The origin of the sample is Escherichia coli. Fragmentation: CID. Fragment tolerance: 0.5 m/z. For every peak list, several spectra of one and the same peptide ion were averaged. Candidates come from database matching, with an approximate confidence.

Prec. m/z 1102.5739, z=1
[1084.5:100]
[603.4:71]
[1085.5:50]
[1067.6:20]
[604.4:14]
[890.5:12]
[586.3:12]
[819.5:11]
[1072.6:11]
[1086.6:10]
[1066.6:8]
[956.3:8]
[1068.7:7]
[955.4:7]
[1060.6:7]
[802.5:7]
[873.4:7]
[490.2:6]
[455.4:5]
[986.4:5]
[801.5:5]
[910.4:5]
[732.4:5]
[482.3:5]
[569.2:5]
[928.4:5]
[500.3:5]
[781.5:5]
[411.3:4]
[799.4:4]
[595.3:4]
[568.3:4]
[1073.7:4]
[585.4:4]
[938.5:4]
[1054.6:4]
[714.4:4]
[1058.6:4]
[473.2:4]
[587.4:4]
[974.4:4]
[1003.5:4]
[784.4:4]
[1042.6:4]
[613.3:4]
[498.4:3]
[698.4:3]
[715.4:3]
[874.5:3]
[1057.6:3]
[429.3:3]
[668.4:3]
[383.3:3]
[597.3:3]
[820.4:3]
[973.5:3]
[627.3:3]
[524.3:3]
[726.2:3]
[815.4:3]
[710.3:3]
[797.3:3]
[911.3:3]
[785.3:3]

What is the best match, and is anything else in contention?
#1 VIASELGEER 0.99

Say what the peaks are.
586.3 y5-NH3, 587.4 y5-NH3 13C, 603.4 y5, 604.4 y5 13C, 819.5 y7, 820.4 y7 13C, 890.5 y8, 1084.5 p-H2O

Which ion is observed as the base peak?
What appears at m/z 1084.5 is p-H2O, namely the whole peptide after loss of water.